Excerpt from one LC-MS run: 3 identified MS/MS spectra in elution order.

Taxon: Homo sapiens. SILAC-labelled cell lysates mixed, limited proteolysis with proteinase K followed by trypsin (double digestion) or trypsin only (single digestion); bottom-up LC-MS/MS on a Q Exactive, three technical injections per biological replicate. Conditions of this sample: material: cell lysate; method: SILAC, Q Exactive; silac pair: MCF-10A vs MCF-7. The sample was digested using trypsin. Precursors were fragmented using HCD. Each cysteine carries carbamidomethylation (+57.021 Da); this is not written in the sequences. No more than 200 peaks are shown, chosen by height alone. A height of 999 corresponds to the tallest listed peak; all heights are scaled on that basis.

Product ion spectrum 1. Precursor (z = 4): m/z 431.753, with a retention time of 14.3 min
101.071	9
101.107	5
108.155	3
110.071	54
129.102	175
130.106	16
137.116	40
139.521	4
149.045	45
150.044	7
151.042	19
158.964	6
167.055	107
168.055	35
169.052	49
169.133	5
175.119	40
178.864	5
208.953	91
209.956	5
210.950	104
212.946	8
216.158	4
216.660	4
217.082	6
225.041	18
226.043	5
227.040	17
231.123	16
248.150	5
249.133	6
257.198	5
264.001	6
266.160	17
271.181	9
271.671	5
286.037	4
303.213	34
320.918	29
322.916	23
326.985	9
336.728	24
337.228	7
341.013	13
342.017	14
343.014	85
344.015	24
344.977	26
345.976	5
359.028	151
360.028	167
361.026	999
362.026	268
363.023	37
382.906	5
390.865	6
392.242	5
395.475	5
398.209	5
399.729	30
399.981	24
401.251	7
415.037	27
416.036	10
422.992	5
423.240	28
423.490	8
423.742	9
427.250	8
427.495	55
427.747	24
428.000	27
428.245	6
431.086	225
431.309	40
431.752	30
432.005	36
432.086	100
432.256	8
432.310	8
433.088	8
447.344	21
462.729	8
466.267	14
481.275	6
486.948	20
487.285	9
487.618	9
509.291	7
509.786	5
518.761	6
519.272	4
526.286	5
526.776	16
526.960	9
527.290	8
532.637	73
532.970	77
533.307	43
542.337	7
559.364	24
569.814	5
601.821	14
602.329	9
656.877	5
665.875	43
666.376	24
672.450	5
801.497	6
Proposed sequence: KHKKGQSEEIQKKR, 0.90
Identified fragments:
532.97 y13^3+i
532.64 y13^3
427.50 precursor-17^4
110.07 imm. H
533.31 y13^3+2i
665.88 y11^2
175.12 y1
432.01 precursor^4+i
303.21 y2
431.75 precursor^4
399.73 y13^4
428.00 precursor-17^4+2i
559.36 y4
666.38 y11^2+i
336.73 y5^2
399.98 y13^4+i
427.75 precursor-17^4+i
486.95 y12^3
266.16 b2
526.78 b9^2
601.82 y10^2
487.29 y12^3+i
101.07 imm. Q
487.62 y12^3+2i
427.25 precursor-18^4
432.26 precursor^4+2i
542.34 y4-17
509.29 y8^2
401.25 y6^2
337.23 y5^2+i
249.13 b2-17
801.50 y6
271.67 y4-17^2
672.45 y5
101.11 a1
392.24 y6-18^2
248.15 b2-18
216.16 y3^2

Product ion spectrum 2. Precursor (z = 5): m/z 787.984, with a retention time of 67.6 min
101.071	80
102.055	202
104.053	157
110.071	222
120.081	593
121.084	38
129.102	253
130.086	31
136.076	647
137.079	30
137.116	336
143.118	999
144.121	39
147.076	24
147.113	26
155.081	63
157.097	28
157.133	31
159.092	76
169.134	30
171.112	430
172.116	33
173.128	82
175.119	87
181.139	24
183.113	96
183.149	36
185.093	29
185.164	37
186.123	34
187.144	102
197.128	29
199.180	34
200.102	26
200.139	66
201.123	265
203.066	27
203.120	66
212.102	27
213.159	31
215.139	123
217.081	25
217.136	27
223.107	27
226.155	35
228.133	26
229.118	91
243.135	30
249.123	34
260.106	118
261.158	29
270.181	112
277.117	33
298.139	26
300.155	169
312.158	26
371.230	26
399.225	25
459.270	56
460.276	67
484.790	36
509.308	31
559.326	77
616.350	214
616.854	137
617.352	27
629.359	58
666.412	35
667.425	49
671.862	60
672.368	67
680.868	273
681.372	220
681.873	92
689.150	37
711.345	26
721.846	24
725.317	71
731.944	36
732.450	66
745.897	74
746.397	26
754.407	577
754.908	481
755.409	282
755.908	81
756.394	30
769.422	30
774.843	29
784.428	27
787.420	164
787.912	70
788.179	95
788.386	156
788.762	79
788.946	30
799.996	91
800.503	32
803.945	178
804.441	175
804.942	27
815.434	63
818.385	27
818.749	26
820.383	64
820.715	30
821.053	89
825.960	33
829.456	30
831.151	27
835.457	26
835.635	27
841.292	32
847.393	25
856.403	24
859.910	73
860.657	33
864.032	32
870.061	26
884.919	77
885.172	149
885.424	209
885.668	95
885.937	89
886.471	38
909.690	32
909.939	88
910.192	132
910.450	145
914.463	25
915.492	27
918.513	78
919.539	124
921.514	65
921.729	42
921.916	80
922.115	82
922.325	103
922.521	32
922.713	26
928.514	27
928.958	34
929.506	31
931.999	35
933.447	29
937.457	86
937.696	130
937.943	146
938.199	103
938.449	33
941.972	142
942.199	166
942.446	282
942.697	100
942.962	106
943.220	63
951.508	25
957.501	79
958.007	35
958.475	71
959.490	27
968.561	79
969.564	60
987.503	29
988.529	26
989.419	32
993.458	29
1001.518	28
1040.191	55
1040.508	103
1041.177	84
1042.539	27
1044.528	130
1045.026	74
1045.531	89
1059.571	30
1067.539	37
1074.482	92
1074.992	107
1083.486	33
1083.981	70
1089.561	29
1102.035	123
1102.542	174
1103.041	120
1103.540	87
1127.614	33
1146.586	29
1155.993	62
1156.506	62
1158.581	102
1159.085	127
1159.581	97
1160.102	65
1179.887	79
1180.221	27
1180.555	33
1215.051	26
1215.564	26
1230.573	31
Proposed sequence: GLEVTDDSPKYNYHLDSSGSYVFENTVATVMALRR picked at isotope +1, 0.85
Identified fragments:
143.12 a2
136.08 imm. Y
120.08 imm. F
754.41 y13^2
754.91 y13^2+i
171.11 b2
755.41 y13^2+2i
680.87 y12^2
201.12 VT internal
110.07 imm. H
681.37 y12^2+i
616.35 y11^2
102.06 imm. E
803.95 y14^2
804.44 y14^2+i
1102.54 y20^2+i
300.16 b3
104.05 imm. M
616.85 y11^2+i
1044.53 y19^2
1159.09 y21^2+i
215.14 LE-28 internal
1102.04 y20^2
1103.04 y20^2+2i
1074.99 b20-18^2+i
1158.58 y21^2
1159.58 y21^2+2i
183.11 VT-18 internal
681.87 y12^2+2i
1074.48 b20-18^2
229.12 EV internal
1045.53 y19^2+2i
1103.54 y20^2+3i
175.12 y1
173.13 VT-28 internal
755.91 y13^2+3i
957.50 y17^2
559.33 y10^2
745.90 y13-17^2
1045.03 y19^2+i
1083.98 b20^2+i
672.37 y12-17^2
1155.99 b21-18^2
671.86 y12-18^2
629.36 y5-17
459.27 y8^2
1040.19 y27^3
144.12 a2+i
121.08 imm. F+i
958.01 y17^2+i
226.16 PK internal
249.12 FE-28 internal
172.12 b2+i
1083.49 b20^2
277.12 FE internal
243.14 LE internal
137.08 imm. Y+i
185.09 SP internal
157.10 SP-28 internal
203.07 DS internal
804.94 y14^2+2i
617.35 y11^2+2i
746.40 y13-17^2+i
371.23 a4
399.23 b4
217.08 TD internal

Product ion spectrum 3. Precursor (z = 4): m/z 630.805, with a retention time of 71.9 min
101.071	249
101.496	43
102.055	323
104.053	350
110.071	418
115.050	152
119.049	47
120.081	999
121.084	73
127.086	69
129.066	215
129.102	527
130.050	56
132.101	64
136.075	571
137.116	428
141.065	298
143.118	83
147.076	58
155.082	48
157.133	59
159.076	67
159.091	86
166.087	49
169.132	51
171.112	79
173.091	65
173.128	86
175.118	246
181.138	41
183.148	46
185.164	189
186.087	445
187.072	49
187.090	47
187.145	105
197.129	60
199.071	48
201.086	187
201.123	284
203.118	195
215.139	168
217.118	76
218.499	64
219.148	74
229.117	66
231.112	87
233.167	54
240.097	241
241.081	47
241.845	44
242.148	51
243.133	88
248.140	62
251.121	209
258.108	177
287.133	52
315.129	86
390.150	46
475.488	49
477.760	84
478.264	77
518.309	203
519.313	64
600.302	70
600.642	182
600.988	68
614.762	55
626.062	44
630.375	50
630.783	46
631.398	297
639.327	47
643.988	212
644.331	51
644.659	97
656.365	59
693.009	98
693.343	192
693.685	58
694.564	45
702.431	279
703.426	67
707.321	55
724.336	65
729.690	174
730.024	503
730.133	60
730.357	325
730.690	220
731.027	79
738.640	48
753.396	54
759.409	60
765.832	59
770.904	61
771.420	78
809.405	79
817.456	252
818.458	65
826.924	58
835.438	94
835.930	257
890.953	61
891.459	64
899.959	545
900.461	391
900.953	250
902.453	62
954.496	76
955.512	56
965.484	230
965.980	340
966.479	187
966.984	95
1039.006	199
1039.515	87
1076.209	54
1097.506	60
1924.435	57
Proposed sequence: GGAEQFMEETERSLHDAIMIVR picked at isotope +1, 0.90
Identified fragments:
120.08 imm. F
899.96 y15^2
186.09 b3
110.07 imm. H
900.46 y15^2+i
104.05 imm. M
965.98 y16^2+i
102.06 imm. E
702.43 y6
817.46 y7
101.07 imm. Q
175.12 y1
240.10 GAE-18 internal
965.48 y16^2
643.99 y16^3
518.31 y4
1039.01 y17^2
693.34 y17^3+i
966.48 y16^2+2i
600.64 y15^3+i
258.11 GAE internal
115.05 b2
693.01 y17^3
966.98 y16^2+3i
835.44 y14^2
1039.52 y17^2+i
315.13 b4
477.76 y8^2
478.26 y8^2+i
121.08 imm. F+i
600.30 y15^3
818.46 y7+i
519.31 y4+i
891.46 y15-18^2+i
890.95 y15-18^2
770.90 y13^2
826.92 y14-17^2
287.13 a4
187.09 b3+i